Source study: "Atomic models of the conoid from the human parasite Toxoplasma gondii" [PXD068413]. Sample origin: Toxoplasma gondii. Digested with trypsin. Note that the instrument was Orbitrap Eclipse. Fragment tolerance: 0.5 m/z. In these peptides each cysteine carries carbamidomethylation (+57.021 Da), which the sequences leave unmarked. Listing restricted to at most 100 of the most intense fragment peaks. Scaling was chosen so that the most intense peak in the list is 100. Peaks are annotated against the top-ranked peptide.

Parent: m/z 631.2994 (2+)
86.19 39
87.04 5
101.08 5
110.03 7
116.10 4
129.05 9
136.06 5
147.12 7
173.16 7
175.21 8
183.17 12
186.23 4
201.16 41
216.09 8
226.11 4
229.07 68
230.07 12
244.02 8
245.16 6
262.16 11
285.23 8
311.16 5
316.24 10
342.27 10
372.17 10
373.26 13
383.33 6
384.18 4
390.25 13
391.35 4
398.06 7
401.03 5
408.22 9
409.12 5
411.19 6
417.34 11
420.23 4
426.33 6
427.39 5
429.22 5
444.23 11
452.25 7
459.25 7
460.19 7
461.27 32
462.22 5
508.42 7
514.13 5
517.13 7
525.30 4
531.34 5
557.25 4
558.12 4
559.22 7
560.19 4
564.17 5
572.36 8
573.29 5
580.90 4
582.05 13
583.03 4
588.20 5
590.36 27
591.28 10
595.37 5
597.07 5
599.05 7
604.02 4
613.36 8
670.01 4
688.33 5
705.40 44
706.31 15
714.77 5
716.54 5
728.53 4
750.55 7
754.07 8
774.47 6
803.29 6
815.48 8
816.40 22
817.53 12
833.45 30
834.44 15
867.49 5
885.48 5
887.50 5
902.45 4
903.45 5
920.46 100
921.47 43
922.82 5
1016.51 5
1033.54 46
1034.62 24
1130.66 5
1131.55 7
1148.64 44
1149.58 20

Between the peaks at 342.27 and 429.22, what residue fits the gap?
Gap 86.95: serine (S), residue mass 87.03.

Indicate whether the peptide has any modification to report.
No modification to report.

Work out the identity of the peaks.
147.12 [y(1)] | 262.16 [y(2)] | 390.25 [y(3)] | 461.27 [y(4)] | 590.36 [y(5)] | 705.40 [y(6)] | 833.45 [y(7)] | 417.34 [y(7)(2+)] | 920.46 [y(8)] | 1033.54 [y(9)] | 1148.64 [y(10)] | 229.07 [b(2)] | 342.27 [b(3)] | 429.22 [b(4)] | 372.17 [y(3)-H2O] | 373.26 [y(3)-NH3] | 444.23 [y(4)-NH3] | 572.36 [y(5)-H2O] | 688.33 [y(6)-NH3] | 815.48 [y(7)-H2O] | 816.40 [y(7)-NH3] | 408.22 [y(7)-H2O(2+)] | 902.45 [y(8)-H2O] | 903.45 [y(8)-NH3] | 1016.51 [y(9)-NH3] | 1131.55 [y(10)-NH3] | 411.19 [b(4)-H2O] | 201.16 [a(2)] | 391.35 [y(3) iso1] | 462.22 [y(4) iso1] | 591.28 [y(5) iso1] | 706.31 [y(6) iso1] | 817.53 [y(7)-NH3 iso1] | 834.44 [y(7) iso1] | 921.47 [y(8) iso1] | 1034.62 [y(9) iso1] | 1149.58 [y(10) iso1]

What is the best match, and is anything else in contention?
#1 IDLSQDEAQDK (0.99)

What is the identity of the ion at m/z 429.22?
The peak at m/z 429.22 comes from b(4), that is, the first 4 residues (IDLS), charge 1+.

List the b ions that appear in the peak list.
b2, b3 and b4.